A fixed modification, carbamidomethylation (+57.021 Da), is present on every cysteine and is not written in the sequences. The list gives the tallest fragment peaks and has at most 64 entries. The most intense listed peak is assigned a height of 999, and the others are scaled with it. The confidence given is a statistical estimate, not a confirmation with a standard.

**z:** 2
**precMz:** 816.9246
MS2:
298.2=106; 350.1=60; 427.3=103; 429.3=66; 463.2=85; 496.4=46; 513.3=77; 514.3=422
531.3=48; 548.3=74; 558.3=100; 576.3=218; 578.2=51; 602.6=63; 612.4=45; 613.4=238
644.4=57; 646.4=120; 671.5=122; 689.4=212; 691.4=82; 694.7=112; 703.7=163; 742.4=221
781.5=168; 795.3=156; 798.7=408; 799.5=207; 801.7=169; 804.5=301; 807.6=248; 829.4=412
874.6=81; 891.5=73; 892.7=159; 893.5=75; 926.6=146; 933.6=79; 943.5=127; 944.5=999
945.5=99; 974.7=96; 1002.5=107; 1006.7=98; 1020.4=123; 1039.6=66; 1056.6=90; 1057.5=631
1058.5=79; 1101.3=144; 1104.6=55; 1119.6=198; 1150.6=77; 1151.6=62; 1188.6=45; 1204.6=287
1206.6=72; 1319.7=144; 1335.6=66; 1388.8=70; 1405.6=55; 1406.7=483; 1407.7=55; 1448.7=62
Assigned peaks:
298.2 y2
427.3 y3
514.3 y4
613.4 y5
742.4 y6
829.4 y7
944.5 y8
1057.5 y9
1204.6 y10
1319.7 y11
1406.7 y12
429.3 b4
576.3 b5
689.4 b6
804.5 b7
891.5 b8
1020.4 b9
1119.6 b10
1206.6 b11
1335.6 b12
1448.7 b13
496.4 y4-18
1039.6 y9-18
1388.8 y12-18
558.3 b5-18
671.5 b6-18
1002.5 b9-18
1188.6 b11-18
548.3 a5
945.5 y8 M+1
1058.5 y9 M+1
1407.7 y12 M+1
Peptide matches:
  LLSDFLDSEVSELR[+10.0083]	99%
Formula: C65[13C]6H115N13[15N]4O26
Calculated mass: 1631.8282 Da
Error: +4.0 ppm
Matched intensity: 63%
Cleavages seen: 12 of 13
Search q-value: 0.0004
From protein: Condensin complex subunit 3 (NCAPG, Q9BPX3)
Protein positions: 695-708
Organism: Homo sapiens
Stretches of unproven order: none

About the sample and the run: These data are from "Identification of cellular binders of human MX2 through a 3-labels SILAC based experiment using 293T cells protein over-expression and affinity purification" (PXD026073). Sampled organism(s): Homo sapiens. The study searches for cellular proteins that bind the interferon-induced antiviral protein MX2 in human 293T cells. Tagged MX2, MX1, the MX2 R11-13A mutant, GFP or GFP fused to the MX2 amino-terminal domain, or empty vector were over-expressed in cells labelled by 3-plex SILAC, affinity purified, pooled and compared by binding protein ratios. Sample conditions: strain: 293T; material: cell lysate; extract: streptavidin affinity purification. Enzyme: trypsin. The data come from LTQ Orbitrap Velos. Fragment tolerance: 0.5 m/z.